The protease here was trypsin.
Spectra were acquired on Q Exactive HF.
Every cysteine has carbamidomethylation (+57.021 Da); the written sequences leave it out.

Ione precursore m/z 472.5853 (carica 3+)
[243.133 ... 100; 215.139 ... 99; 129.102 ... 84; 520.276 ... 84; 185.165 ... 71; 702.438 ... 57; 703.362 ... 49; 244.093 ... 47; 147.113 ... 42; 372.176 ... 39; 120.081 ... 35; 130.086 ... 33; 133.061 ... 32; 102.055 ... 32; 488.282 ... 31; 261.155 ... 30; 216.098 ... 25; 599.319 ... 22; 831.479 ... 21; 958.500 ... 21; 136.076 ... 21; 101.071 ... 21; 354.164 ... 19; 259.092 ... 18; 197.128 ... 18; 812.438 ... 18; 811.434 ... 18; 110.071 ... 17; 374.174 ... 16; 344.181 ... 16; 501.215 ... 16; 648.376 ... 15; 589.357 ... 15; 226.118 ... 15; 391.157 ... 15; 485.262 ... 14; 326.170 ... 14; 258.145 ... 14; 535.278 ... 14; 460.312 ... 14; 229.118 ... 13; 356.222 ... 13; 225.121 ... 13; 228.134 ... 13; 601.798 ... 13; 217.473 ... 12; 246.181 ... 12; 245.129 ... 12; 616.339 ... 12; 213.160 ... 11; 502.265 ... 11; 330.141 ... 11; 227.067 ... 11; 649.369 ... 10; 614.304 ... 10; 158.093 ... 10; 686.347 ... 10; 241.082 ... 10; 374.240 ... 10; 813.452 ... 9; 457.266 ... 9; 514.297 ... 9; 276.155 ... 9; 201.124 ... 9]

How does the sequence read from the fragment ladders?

A precursor at m/z 472.5853 with charge 3+ means a neutral mass of 1414.734 Da.

We read the y series from the C-terminus, starting from water plus a proton (19.018):
y1 147.113: +128.095 = K
y2 261.155: +114.042 = N
y3 374.240: +113.085 = L/I
y4 488.282: +114.042 = N
y5 616.339: +128.057 = Q
y6 703.362: +87.023 = S
Subtracting the last y ion from MH+: 712.38 = an open gap

The b ions, taken from the N-terminus, build up from a proton (1.007):
b2 243.133: +242.126 = a gap (could be E + L/I, or K + N, in either order)
b3 356.222: +113.089 = L/I
b4 485.262: +129.040 = E
b5 614.304: +129.042 = E

Across the two ladders, b 614.304 to the complement of y 703.362: 99.08 = V

Result: {242.126}LEEVSQNLNK, incomplete where a mass is shown. Leu and Ile weigh the same, so both are written L.

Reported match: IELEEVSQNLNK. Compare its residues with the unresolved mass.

Gap 242.126 -> IE (242.127)
The whole peptide comes to 1414.730 Da, against 1414.734 measured.

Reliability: 0.99
What each peak is: immonium Q 101.071 | immonium E 102.055 | y1-H2O 129.102 | y1-NH3 130.086 | y1 147.113 | a2 215.139 | b2-H2O 225.121 | b2 243.133 | y2 261.155 | SQN internal 330.141 | ELE-H2O internal 354.164 | b3 356.222 | ELE internal 372.176 | y3 374.240 | a4 457.266 | b4 485.262 | y4 488.282 | ELEE internal 501.215 | y5-NH3 599.319 | b5 614.304 | y5 616.339 | y6-NH3 686.347 | y6 703.362